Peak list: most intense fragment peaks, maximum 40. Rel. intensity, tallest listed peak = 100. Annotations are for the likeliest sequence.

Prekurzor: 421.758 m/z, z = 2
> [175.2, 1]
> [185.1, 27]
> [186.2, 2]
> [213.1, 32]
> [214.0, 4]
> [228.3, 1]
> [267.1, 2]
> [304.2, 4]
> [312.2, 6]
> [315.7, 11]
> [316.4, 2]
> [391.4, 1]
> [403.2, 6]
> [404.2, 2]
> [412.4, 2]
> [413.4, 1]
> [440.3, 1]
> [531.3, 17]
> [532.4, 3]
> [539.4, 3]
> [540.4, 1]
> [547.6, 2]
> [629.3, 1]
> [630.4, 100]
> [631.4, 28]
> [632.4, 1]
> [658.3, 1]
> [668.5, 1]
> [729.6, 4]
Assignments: 304.2 is y(2) | 403.2 is y(3) | 531.3 is y(4) | 630.4 is y(5) | 315.7 is y(5) 2+ | 729.6 is y(6) | 213.1 is b(2) | 312.2 is b(3) | 440.3 is b(4) | 539.4 is b(5) | 185.1 is a(2) | 404.2 is y(3) isotope | 532.4 is y(4) isotope | 631.4 is y(5) isotope
Rank 1: IVVQVER
ID confidence: 99%
Modifications: none | Elemental formula: C37H67N11O11 | Theoretical neutral mass: 841.5022 Da | Matched intensity: 91% | Bonds covered: 5 of 6 | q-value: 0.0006 | Protein: Spore coat protein E (HNR31_003393, A0A7V9Z9J1) | Protein positions: 126-132 | Protein's organism: Thermaerobacillus caldiproteolyticus | Measured neutral mass: 841.501 Da | Residues whose order the peaks leave open: E6-R7

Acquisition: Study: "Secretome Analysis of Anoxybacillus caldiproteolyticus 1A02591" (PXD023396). This one is from Thermaerobacillus caldiproteolyticus. Sample details: strain: 1A02591; material: culture supernatant (secretome); medium: casein medium (0.3% casein, 0.2% yeast extract, artificial seawater, pH 7.5); time: 12 h growth at 55°C; extract: TCA/acetone precipitated proteins, trypsin digest; genome: JAEILW000000000. Digestion enzyme: trypsin. The mass spectrometer used was LTQ Orbitrap Elite, with CID as the fragmentation method. Expect fragment mass errors of up to 0.5 m/z.